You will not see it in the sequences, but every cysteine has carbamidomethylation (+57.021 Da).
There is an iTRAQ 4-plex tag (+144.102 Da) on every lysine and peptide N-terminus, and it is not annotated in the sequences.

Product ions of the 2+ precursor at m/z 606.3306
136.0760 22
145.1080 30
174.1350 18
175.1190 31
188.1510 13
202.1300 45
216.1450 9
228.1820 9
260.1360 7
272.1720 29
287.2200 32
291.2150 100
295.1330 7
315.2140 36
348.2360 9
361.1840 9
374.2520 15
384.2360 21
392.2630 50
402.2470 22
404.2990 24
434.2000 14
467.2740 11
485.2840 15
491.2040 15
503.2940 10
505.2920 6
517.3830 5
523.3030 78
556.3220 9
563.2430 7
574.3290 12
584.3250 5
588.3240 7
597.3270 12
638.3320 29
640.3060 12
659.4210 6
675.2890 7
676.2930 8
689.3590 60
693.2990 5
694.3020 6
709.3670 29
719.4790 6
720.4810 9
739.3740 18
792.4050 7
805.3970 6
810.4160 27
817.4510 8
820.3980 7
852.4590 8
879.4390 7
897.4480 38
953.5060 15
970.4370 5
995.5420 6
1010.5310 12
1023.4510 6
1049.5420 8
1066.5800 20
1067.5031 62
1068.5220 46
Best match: GLSTADMTK 99%
Molecular formula: C45[13C]6H90N12[15N]2O17S; Monoisotopic mass: 1210.6471 Da; Error: -0.4 ppm; Cleavages seen: 8 of 8; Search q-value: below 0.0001; From protein: Cytosol aminopeptidase (Lap3, Q9CPY7); Position in protein: 26-34; Taxon: Mus musculus; Observed mass: 1210.647 Da; Stretches of unproven order: none
Matched peaks: y1+ at 291.2150; y2+ at 392.2630; y3+ at 523.3030; y4+ at 638.3320; y5+ at 709.3670; y6+ at 810.4160; y7+ at 897.4480; y8+ at 1010.5310; b1+ at 202.1300; b2+ at 315.2140; b3+ at 402.2470; b4+ at 503.2940; b5+ at 574.3290; b6+ at 689.3590; b7+ at 820.3980; y3-H2O+ at 505.2920; y6-H2O+ at 792.4050; y7-H2O+ at 879.4390; b3-H2O+ at 384.2360; b4-H2O+ at 485.2840; b5-H2O+ at 556.3220; a1+ at 174.1350; a2+ at 287.2200; a3+ at 374.2520; precursor-H2O++ at 597.3270; intact tag at 145.1080

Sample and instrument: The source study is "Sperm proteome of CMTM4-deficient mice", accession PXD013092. This sample is of Mus musculus origin. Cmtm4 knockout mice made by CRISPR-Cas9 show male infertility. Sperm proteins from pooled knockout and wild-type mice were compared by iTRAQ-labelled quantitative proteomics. The sample: material: sperm; itraq mix: Cmtm4 knockout and wild type. The proteins were cleaved with trypsin. Mass spectrometer used: Q Exactive.